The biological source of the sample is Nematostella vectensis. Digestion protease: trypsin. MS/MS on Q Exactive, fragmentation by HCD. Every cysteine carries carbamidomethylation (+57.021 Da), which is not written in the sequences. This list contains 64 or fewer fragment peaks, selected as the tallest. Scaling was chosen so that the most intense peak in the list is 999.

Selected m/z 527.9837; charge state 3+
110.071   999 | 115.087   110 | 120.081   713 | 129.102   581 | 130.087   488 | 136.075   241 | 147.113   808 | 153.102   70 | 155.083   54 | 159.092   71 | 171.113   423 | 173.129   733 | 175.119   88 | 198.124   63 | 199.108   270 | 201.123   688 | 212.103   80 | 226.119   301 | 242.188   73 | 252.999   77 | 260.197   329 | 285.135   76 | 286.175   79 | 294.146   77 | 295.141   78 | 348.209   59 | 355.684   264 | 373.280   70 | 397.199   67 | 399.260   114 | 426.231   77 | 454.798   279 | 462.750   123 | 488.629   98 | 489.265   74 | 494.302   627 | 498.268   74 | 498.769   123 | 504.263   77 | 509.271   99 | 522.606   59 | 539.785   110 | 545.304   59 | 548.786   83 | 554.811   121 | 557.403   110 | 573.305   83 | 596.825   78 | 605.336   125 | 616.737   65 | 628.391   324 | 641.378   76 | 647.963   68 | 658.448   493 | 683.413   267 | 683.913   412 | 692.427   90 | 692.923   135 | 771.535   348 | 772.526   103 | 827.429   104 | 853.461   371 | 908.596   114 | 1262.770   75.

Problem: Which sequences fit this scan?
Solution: TPQSLFHLTALLIK
Est. probability: 99%

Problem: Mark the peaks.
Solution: immonium H 110.07, immonium F 120.08, y1-H2O 129.10, y1-NH3 130.09, y1 147.11, a2 171.11, SL-CO internal 173.13, PQ-CO internal 198.12, b2 199.11, SL internal 201.12, PQ internal 226.12, y2-H2O 242.19, y2 260.20, FH internal 285.14, LTA internal 286.18, y3 373.28, b7-H2O^2+ 397.20, LTAL internal 399.26, PQSL internal 426.23, y8^2+ 454.80, b8^2+ 462.75, y13^3+ 494.30, b9-H2O^2+ 504.26, b5-H2O 509.27, b10-H2O^2+ 539.79, b10^2+ 548.79, y5 557.40, PQSLF internal 573.31, b11-NH3^2+ 596.83, b11^2+ 605.34, y11^2+ 628.39, y6 658.45, y12-H2O^2+ 683.41, y12-NH3^2+ 683.91, y12^2+ 692.43, y12^2+ iso1 692.92, y7 771.54, y8 908.60